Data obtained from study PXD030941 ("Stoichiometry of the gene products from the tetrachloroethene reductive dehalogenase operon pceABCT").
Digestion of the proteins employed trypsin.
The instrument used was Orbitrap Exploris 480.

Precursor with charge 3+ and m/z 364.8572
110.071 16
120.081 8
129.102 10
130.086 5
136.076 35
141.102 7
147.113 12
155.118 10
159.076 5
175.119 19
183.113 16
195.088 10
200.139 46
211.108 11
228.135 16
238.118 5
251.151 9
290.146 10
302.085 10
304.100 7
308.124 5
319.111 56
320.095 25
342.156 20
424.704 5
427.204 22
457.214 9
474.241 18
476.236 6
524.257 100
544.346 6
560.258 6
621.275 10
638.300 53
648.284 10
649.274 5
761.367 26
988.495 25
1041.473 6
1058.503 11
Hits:
* NLNINPHDR - 0.99
Elemental formula: C45H73N17O15
Calculated mass: 1091.5472 Da
Mass error: +2.3 ppm
Share of listed intensity explained: 45%
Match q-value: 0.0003
Order not fixed by the main ion series: N1-L2, N3-I4
Labelled peaks: 110.071 (Imm-H), 175.119 (y1), 200.139 (a2), 211.108 (b2-NH3), 228.135 (b2), 290.146 (y2), 424.704 (y7-NH3 2+), 427.204 (y3), 524.257 (y4), 621.275 (y5-NH3), 638.300 (y5)